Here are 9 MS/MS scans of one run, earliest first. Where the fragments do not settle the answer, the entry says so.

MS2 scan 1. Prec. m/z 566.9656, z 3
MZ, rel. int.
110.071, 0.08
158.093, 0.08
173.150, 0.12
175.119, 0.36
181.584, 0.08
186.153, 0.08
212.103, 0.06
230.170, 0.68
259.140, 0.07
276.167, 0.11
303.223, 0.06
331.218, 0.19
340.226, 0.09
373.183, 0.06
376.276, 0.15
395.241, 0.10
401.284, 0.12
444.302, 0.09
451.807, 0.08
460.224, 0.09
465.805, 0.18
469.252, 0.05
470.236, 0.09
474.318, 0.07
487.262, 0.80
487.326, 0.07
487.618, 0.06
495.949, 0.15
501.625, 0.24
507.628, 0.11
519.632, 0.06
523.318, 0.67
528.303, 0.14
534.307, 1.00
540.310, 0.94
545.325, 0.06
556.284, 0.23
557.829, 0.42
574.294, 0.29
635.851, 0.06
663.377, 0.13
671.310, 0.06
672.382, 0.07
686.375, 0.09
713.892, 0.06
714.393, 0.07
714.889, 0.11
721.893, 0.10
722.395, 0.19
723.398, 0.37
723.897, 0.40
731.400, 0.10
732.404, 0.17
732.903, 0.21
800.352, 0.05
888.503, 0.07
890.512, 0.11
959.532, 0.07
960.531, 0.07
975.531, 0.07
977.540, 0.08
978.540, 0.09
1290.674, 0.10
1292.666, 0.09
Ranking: {"[+229.1629]-TIK[+229.1629]EDS[+79.9663]PNTR": "99%"}
Modified residues: a TMT 6/10/11-plex tag on the N-terminus, a TMT 6/10/11-plex tag on K3 and phosphorylation on S6
Chemical formula: C63[13C]8H122N17[15N]2O26P
Error: -0.3 ppm
Cleavages seen: 8 of 9
Marked peaks:
534.31	precursor-H3PO4(3+)
487.26	y4
230.17	intact tag
523.32	b5(2+)
557.83	b6-H3PO4(2+)
175.12	y1
556.28	y5-H3PO4
331.22	b1
465.81	b4(2+)
663.38	b8-H3PO4(2+)
401.28	b3(2+)
276.17	y2
444.30	b2
470.24	y4-NH3
1292.67	b7-NH3
158.09	y1-NH3
259.14	y2-NH3
303.22	a1
671.31	y6-H3PO4
635.85	y9-H3PO4(2+)
212.10	int. PN
373.18	y3-NH3
469.25	y4-H2O
800.35	y7-H3PO4

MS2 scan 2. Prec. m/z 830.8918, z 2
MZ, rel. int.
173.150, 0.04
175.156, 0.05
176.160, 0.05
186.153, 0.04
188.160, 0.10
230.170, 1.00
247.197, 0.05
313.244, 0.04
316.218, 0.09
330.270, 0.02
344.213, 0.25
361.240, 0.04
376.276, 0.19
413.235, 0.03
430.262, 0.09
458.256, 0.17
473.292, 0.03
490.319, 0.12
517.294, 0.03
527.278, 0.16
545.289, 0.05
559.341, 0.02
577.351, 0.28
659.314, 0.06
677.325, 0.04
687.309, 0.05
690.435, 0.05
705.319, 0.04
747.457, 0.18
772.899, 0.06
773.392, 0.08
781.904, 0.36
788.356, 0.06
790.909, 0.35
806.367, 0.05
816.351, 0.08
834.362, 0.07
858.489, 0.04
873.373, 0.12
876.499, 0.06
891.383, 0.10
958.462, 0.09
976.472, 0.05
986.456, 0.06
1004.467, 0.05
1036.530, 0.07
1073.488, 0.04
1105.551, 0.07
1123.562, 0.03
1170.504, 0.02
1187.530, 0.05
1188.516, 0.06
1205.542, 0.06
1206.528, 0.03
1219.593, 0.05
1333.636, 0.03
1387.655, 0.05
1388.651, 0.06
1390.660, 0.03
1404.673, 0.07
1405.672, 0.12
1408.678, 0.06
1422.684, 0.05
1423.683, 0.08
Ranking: {"[+229.1629]-NNS[+79.9663]C[+57.0215]EGISNK[+229.1629]": "99%"}
Modified residues: a TMT 6/10/11-plex tag on the N-terminus, phosphorylation on S3, carbamidomethylation on C4 and a TMT 6/10/11-plex tag on K10
Chemical formula: C58[13C]8H112N17[15N]2O26PS
Error: -0.2 ppm
Cleavages seen: 9 of 9
Marked peaks:
230.17	intact tag
781.90	precursor-H3PO4(2+)
577.35	y3
344.21	b1
376.28	y1
747.46	y5
458.26	b2
527.28	b3-H3PO4
490.32	y2
873.37	b6-H3PO4
430.26	a2
316.22	a1
816.35	b5-H3PO4
1036.53	y7
1105.55	y8-H3PO4
986.46	b7-H3PO4
876.50	y6
690.44	y4
1187.53	b9-H3PO4
687.31	b4-H3PO4
1219.59	y9-H3PO4
1073.49	b8-H3PO4
858.49	y6-H2O
473.29	y2-NH3
559.34	y3-H2O

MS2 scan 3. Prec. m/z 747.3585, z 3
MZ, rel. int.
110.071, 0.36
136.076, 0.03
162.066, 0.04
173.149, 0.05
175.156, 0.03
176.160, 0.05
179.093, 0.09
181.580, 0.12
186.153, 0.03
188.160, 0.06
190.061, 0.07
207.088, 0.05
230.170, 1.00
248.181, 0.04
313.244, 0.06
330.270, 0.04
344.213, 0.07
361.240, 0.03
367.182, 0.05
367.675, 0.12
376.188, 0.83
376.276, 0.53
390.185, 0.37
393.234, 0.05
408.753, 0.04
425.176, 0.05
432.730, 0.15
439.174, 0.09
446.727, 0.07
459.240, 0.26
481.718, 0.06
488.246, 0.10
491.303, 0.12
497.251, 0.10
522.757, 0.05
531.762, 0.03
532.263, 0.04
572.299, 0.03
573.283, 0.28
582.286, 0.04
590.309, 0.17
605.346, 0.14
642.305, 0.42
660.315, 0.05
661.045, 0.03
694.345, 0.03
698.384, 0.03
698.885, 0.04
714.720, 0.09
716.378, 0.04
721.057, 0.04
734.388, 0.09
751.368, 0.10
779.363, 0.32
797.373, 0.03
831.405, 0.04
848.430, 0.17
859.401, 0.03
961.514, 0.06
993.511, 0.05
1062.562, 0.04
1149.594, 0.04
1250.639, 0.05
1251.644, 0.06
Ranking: {"[+229.1629]-NDNS[+79.9663]HITSTLNENDK[+229.1629]": "99%"}
Modified residues: a TMT 6/10/11-plex tag on the N-terminus, phosphorylation on S4 and a TMT 6/10/11-plex tag on K15
Chemical formula: C83[13C]8H149N24[15N]2O37P
Error: +0.6 ppm
Cleavages seen: 13 of 14
Marked peaks:
230.17	intact tag
376.28	y1
642.31	b4-H3PO4
390.19	b5-H3PO4(2+)
110.07	imm(H)
779.36	b5-H3PO4
573.28	b3
459.24	b2
848.43	y5
605.35	y3
491.30	y2
497.25	b7-H3PO4(2+)
734.39	y4
439.17	b5(2+)
446.73	b6-H3PO4(2+)
344.21	b1
961.51	y6
1251.64	y9 13C
1250.64	y9
716.38	y4-H2O
831.41	y5-NH3
1149.59	y8
1062.56	y7

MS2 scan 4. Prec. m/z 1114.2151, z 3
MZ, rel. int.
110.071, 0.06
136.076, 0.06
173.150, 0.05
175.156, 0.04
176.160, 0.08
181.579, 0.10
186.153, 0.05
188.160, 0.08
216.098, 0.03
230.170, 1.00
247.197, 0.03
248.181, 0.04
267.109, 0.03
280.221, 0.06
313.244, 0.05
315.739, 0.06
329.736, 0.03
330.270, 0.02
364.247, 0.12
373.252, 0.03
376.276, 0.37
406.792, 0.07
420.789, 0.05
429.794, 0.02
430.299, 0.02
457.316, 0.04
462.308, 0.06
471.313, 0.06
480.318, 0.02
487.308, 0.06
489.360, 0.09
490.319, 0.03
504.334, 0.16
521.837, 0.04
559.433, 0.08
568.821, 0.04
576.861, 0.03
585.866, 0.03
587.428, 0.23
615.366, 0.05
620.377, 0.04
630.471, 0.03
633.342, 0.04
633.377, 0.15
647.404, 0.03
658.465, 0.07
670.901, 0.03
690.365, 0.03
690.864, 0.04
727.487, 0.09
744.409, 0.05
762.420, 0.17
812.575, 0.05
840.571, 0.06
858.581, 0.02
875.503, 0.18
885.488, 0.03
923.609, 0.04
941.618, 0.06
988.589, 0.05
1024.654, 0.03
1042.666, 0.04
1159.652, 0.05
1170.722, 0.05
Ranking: {"[+229.1629]-K[+229.1629]AS[+79.9663]LTTQSTS[+79.9663]NNTNDGNILEEQK[+229.1629]": "15%", "[+229.1629]-K[+229.1629]AS[+79.9663]LTTQS[+79.9663]TSNNTNDGNILEEQK[+229.1629]": "15%", "[+229.1629]-K[+229.1629]AS[+79.9663]LTTQSTSNNT[+79.9663]NDGNILEEQK[+229.1629]": "10%", "[+229.1629]-K[+229.1629]AS[+79.9663]LTTQST[+79.9663]SNNTNDGNILEEQK[+229.1629]": "10%"}
Marked peaks (best match):
230.17	intact tag
376.28	y1
587.43	b1
875.50	y5
762.42	y4
504.33	y2
633.38	y3
364.25	b3-H3PO4(2+)
727.49	b3-H3PO4
559.43	a1
658.47	b2
840.57	b4-H3PO4
487.31	y2-NH3
471.31	b5-H3PO4(2+)
941.62	b5-H3PO4
615.37	y3-H2O
1159.65	y8
744.41	y4-H2O
420.79	b4-H3PO4(2+)
1170.72	b7-H3PO4
988.59	y6
1042.67	b6-H3PO4
521.84	b6-H3PO4(2+)
585.87	b7-H3PO4(2+)
329.74	b2(2+)
630.47	a2
216.10	int. QS

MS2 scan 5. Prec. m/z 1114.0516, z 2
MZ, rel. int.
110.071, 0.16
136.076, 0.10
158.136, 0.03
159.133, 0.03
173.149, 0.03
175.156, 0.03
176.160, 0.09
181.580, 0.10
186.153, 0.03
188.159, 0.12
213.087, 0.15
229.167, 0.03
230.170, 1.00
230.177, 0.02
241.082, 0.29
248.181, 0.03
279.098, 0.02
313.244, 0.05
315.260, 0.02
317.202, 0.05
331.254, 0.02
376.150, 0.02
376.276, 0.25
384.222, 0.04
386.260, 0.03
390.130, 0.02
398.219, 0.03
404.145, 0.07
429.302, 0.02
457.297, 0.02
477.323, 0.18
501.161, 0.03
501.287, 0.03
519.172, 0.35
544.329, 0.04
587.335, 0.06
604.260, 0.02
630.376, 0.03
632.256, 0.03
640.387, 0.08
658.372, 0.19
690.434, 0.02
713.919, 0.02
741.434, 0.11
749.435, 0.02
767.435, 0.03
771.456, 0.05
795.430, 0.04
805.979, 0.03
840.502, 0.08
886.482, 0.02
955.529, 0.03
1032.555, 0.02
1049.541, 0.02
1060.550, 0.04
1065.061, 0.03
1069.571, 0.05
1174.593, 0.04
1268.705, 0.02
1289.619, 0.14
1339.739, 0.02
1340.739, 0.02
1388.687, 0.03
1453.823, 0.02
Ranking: {"[+42.0106]-S[+79.9663]EYDIAK[+229.1629]NDVTYTK[+229.1629]": "99%"}
Modified residues: acetylation on the N-terminus, phosphorylation on S1, a TMT 6/10/11-plex tag on K7 and a TMT 6/10/11-plex tag on K14
Chemical formula: C90[13C]8H154N19[15N]2O35P
Error: +1.1 ppm
Cleavages seen: 10 of 13
Marked peaks:
230.17	intact tag
519.17	b4-H3PO4
241.08	b2-H3PO4
376.28	y1
658.37	int. AK[+229.1629]ND
477.32	y2
1289.62	b9-H3PO4
741.43	y4
136.08	imm(Y)
840.50	y5
640.39	y3
404.15	b3-H3PO4
587.34	int. K[+229.1629]ND
1069.57	y7
1174.59	b8-H3PO4
1060.55	b7-H3PO4
805.98	y10(2+)
1065.06	precursor-H3PO4(2+)
632.26	b5-H3PO4
955.53	y6
1388.69	b10-H3PO4
749.44	y9(2+)
713.92	y8(2+)
429.30	int. AK[+229.1629]
279.10	int. YD

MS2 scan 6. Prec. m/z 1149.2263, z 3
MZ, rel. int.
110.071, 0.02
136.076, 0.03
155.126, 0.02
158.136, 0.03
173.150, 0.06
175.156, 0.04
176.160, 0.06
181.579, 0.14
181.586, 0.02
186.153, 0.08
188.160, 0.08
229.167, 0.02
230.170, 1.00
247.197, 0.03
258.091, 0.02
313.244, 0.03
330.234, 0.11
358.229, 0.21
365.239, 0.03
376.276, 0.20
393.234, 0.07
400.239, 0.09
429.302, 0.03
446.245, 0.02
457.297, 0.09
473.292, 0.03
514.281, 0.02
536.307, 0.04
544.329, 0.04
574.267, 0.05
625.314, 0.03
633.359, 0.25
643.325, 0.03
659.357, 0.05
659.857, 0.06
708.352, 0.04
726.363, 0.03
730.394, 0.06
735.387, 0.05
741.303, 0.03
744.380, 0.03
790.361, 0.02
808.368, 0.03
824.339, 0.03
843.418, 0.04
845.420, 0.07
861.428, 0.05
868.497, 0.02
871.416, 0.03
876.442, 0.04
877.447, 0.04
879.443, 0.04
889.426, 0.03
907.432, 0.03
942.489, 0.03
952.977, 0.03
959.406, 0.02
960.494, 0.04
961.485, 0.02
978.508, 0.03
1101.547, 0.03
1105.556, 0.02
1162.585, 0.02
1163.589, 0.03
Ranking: {"[+229.1629]-QVSADDK[+229.1629]DVSNSS[+79.9663]ELLDLDNEPC[+57.0215]K[+229.1629]": "35%", "[+229.1629]-QVSADDK[+229.1629]DVSNS[+79.9663]SELLDLDNEPC[+57.0215]K[+229.1629]": "30%", "[+229.1629]-QVSADDK[+229.1629]DVS[+79.9663]NSSELLDLDNEPC[+57.0215]K[+229.1629]": "25%"}
Marked peaks (best match):
230.17	intact tag
633.36	y3
358.23	b1
376.28	y1
330.23	a1
457.30	b2
845.42	b6
659.86	b8(2+) 13C
730.39	b5
659.36	b8(2+)
544.33	b3
536.31	y2
877.45	y5 13C
876.44	y5
429.30	a2

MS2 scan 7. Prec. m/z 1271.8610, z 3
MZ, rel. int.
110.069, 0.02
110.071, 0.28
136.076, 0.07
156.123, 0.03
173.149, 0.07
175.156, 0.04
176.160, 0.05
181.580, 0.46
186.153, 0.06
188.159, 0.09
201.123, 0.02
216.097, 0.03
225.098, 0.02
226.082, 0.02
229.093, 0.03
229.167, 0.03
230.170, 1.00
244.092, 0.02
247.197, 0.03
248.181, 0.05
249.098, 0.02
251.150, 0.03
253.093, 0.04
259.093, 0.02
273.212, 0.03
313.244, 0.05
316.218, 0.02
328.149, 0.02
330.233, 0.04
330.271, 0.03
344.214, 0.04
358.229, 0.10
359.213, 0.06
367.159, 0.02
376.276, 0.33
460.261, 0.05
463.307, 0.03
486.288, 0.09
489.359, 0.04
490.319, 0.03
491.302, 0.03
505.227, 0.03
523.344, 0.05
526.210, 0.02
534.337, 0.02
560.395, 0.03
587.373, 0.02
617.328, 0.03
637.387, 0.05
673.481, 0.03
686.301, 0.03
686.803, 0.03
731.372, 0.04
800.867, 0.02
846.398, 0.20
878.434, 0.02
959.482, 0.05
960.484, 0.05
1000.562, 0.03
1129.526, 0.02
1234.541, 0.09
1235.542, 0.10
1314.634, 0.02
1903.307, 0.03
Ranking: {"[+229.1629]-QQMNDIC[+57.0215]DHINSDS[+79.9663]FIEDNNM[+15.9949]S[+79.9663]YNFK[+229.1629]": "20%", "[+229.1629]-QQMNDIC[+57.0215]DHINS[+79.9663]DSFIEDNNM[+15.9949]S[+79.9663]YNFK[+229.1629]": "15%", "[+229.1629]-QQMNDIC[+57.0215]DHINSDSFIEDNNM[+15.9949]S[+79.9663]Y[+79.9663]NFK[+229.1629]": "15%", "[+229.1629]-QQMNDIC[+57.0215]DHINS[+79.9663]DS[+79.9663]FIEDNNM[+15.9949]SYNFK[+229.1629]": "15%"}
Marked peaks (best match):
230.17	intact tag
376.28	y1
110.07	imm(H)
846.40	b5
1235.54	b8 13C
358.23	b1
1234.54	b8
486.29	b2
136.08	imm(Y)
523.34	y2
637.39	y3
960.48	b6 13C
959.48	b6
330.23	a1
731.37	b4
686.80	b9(2+) 13C
617.33	b3
505.23	int. FIED
686.30	b9(2+)
526.21	int. IC[+57.0215]DH

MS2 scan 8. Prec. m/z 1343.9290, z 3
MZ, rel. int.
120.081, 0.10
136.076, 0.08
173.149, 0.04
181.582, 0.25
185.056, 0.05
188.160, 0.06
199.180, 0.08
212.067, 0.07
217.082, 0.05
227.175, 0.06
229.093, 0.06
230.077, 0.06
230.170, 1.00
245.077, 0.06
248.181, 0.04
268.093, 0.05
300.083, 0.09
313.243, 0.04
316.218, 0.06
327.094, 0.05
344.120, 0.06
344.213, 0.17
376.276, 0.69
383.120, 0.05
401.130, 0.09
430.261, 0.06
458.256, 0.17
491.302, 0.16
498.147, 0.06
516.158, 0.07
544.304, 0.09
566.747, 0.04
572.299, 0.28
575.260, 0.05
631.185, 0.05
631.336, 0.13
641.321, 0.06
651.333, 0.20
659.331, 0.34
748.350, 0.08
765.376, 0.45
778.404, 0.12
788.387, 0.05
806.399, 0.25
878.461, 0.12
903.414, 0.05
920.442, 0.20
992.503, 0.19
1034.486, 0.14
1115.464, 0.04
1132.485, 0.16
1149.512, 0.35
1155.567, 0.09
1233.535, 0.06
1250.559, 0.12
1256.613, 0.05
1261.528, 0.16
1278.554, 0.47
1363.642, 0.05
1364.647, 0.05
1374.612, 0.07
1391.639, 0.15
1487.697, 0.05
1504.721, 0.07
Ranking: {"[+229.1629]-NNNSFNNDEIIILDS[+79.9663]DTDDNNSTYNINC[+57.0215]DK[+229.1629]": "40%", "[+229.1629]-NNNSFNNDEIIILDSDTDDNNS[+79.9663]TYNINC[+57.0215]DK[+229.1629]": "35%", "[+229.1629]-NNNSFNNDEIIILDSDT[+79.9663]DDNNSTYNINC[+57.0215]DK[+229.1629]": "25%"}
Marked peaks (best match):
230.17	intact tag
376.28	y1
1278.55	b9
765.38	y4
1149.51	b8
659.33	b4
572.30	b3
806.40	b5
920.44	b6
651.33	y3
992.50	y6
458.26	b2
344.21	b1
1261.53	b9-NH3
1132.49	b8-NH3
491.30	y2
1391.64	b10
1034.49	b7
631.34	a4
878.46	y5
778.40	a5
1250.56	a9
120.08	imm(F)
544.30	a3
1155.57	y7
199.18	int. II-CO
136.08	imm(Y)
748.35	y4-NH3
1374.61	b10-NH3
1504.72	b11
641.32	b4-H2O
230.08	int. ND
344.12	int. NND
229.09	int. NN
227.18	int. II
245.08	int. DE
316.22	a1
430.26	a2
1256.61	y8
1364.65	a10 13C
1363.64	a10
788.39	b5-H2O
217.08	int. DT
1487.70	b11-NH3
903.41	b6-NH3

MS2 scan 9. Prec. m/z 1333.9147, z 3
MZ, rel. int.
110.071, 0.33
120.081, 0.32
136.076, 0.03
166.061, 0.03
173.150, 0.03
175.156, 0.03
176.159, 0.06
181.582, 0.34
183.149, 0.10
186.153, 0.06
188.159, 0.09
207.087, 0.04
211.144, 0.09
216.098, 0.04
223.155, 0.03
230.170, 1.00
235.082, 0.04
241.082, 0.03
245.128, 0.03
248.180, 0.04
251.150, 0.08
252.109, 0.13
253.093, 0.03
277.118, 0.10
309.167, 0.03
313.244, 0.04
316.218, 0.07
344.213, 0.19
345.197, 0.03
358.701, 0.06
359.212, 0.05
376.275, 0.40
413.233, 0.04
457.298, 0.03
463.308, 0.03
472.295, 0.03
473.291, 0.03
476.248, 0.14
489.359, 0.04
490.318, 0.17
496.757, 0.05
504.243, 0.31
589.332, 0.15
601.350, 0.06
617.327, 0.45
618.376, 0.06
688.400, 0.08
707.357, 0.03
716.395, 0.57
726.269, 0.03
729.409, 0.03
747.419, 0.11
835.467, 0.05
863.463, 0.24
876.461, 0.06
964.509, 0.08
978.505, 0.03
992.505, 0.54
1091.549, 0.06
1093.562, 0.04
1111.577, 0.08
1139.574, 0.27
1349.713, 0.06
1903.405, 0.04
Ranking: {"[+229.1629]-NC[+57.0215]LVFEFPIIHNTEEDS[+79.9663]T[+79.9663]EEDNTEEQNK[+229.1629]": "35%", "[+229.1629]-NC[+57.0215]LVFEFPIIHNT[+79.9663]EEDS[+79.9663]TEEDNTEEQNK[+229.1629]": "35%", "[+229.1629]-NC[+57.0215]LVFEFPIIHNT[+79.9663]EEDST[+79.9663]EEDNTEEQNK[+229.1629]": "25%"}
Marked peaks (best match):
230.17	intact tag
716.40	b4
992.51	b6
617.33	b3
376.28	y1
110.07	imm(H)
120.08	imm(F)
504.24	b2
1139.57	b7
863.46	b5
344.21	b1
490.32	y2
589.33	a3
476.25	a2
252.11	int. HN
747.42	y4
277.12	int. FE
183.15	int. PI-CO
211.14	int. PI
964.51	a6
688.40	a4
251.15	int. IH
1111.58	a7
316.22	a1
876.46	y5
618.38	y3
1349.71	b9
1091.55	y7
601.35	y3-NH3
835.47	a5
216.10	int. NT
473.29	y2-NH3
223.16	int. IH-CO
245.13	int. FP
729.41	y4-H2O

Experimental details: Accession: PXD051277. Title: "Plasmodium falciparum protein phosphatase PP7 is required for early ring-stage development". Source species: Plasmodium falciparum 3D7. Recorded for this sample: strain: 3D7 DiCre PP7-HA:loxP; material: schizonts (saponin-lysed parasite pellet); medium: RPMI 1640 with Albumax II in human erythrocytes; extract: SMOAC phosphopeptide enrichment, basic reversed-phase fractionation; tmt channels: vehicle (DMSO) vs rapamycin-induced PP7 disruption, 5 each; fraction: fraction 4. Enzyme used for proteolysis: trypsin. The mass spectrometer used was Orbitrap Eclipse, with HCD as the fragmentation method.